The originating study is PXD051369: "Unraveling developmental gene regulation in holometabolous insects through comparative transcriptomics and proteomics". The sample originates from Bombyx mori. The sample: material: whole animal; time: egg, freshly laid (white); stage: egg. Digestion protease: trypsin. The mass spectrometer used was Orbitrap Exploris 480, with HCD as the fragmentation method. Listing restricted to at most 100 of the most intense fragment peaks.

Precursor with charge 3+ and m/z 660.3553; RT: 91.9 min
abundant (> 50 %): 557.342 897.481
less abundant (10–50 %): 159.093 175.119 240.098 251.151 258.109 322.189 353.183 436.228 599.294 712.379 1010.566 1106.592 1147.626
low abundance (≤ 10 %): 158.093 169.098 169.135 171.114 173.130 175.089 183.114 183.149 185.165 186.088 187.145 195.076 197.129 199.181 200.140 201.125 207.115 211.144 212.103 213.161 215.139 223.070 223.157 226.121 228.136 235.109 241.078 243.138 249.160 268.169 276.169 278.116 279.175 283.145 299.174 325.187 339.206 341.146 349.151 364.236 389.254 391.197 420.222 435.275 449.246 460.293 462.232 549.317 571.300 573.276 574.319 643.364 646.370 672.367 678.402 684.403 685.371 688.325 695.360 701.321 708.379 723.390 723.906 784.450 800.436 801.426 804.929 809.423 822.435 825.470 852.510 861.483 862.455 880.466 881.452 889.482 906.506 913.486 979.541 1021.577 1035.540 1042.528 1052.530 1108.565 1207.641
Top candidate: EQLYNALHLPQDPALTR 90%
Formula: C88H139N25O27 | Bond coverage: 13 of 16 | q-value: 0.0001 | Protein: Serpin-10 (100272175, C0J8G0) | Position in protein: 80-96 | Measured neutral mass: 1978.044 Da
Marked peaks: 158.093: y1-NH3, 169.098: int(PA), 175.119: y1, 183.149: int(LP-CO), 186.088: int(NA), 187.145: int(LT-CO), 197.129: int(LT-H2O), 211.144: int(LP), 215.139: int(LT), 223.157: int(LH-CO), 226.121: int(PQ), 240.098: b2-H2O, 241.078: b2-NH3, 251.151: int(LH), 258.109: b2, 276.169: y2, 278.116: int(YN), 279.175: y5++, 299.174: int(NAL), 322.189: int(ALH), 339.206: int(LPQ), 341.146: int(PQD), 349.151: int(YNA), 353.183: b3-H2O, 364.236: int(LHL), 389.254: y3, 391.197: int(LYN), 435.275: int(ALHL), 436.228: int(NALH), 449.246: y8++, 460.293: y4, 557.342: y5, 574.319: y10++, 672.367: y6, 701.321: b6-H2O, 723.390: y13++, 800.436: y7, 804.929: y14++, 861.483: y15++, 880.466: y8-NH3, 897.481: y8, 1010.566: y9, 1147.626: y10